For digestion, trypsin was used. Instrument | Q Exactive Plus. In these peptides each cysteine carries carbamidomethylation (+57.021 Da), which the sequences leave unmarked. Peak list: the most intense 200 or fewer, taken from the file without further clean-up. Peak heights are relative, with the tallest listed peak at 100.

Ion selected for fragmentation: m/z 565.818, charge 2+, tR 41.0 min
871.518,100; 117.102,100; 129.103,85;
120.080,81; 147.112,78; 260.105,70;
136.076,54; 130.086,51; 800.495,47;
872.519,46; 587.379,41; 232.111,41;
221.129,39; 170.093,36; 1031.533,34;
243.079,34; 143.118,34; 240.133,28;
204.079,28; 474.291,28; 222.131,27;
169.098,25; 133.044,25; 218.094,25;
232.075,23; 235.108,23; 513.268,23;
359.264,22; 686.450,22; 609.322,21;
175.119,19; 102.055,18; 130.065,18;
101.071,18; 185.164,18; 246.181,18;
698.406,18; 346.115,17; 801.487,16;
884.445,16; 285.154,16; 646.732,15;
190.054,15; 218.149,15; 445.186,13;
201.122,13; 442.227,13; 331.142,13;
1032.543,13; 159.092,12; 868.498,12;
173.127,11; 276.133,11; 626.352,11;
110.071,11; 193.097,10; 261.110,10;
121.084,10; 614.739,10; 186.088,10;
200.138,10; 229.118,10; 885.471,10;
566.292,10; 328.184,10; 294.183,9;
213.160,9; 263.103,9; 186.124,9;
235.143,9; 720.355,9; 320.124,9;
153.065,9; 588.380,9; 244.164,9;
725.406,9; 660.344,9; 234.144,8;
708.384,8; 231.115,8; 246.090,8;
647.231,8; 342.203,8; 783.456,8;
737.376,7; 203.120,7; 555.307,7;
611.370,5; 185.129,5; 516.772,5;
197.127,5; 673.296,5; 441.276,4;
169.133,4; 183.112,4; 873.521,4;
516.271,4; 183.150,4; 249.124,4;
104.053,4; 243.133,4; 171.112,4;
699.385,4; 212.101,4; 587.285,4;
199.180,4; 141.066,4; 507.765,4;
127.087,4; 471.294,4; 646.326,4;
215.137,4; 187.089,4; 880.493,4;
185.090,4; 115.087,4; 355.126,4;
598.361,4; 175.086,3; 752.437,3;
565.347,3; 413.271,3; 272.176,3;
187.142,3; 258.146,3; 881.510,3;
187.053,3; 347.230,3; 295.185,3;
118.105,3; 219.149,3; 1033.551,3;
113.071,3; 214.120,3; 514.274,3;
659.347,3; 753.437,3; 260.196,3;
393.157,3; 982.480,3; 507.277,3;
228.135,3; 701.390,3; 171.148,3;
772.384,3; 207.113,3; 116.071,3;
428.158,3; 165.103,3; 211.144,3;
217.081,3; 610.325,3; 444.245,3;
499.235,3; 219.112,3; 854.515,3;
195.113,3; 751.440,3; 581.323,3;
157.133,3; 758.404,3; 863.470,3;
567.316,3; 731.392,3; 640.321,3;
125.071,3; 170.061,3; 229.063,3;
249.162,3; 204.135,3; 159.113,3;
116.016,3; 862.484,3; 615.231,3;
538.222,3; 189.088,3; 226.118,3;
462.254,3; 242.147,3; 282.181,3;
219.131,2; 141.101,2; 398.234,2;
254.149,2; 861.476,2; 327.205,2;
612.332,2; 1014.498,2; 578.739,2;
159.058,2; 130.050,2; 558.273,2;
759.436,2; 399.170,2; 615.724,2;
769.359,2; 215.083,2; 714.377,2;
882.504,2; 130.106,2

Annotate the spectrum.
147.112 y1 +K, 246.181 y2 +V, 359.264 y3 +L, 474.291 y4 +D, 587.379 y5 +L, 686.450 y6 +V, 800.495 y7 +N, 871.518 y8 +A, 516.271 y9(2+) +C, 260.105 b2 +VC, 331.142 b3 +A, 445.186 b4 +N, 129.103 y1-18, 130.086 y1-17, 783.456 y7-17, 507.277 y9-18(2+), 507.765 y9-17(2+), 428.158 b4-17, 640.321 b6-17, 232.111 a2, 285.154 ANV internal, 327.205 NVL internal, 328.184 VLD internal, 342.203 LDL internal, 346.115 CAN internal, 442.227 NVLD internal, 133.044 C(cam) immonium, 261.110 b2 13C, 516.772 y9(2+) 13C, 588.380 y5 13C, 872.519 y8 13C, 873.521 y8 13C2

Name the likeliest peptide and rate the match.
VCANVLDLVK (99%)

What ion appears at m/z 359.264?
It is y3 at m/z 359.264: the last 3 residues (LVK), charge 1+.

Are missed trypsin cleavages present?
None present.

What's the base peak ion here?
What appears at m/z 871.518 is y8, namely the last 8 residues (ANVLDLVK), charge 1+.

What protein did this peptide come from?
ExtA (Q8LEB0), residues 56 to 65 (shared; other genes: 1).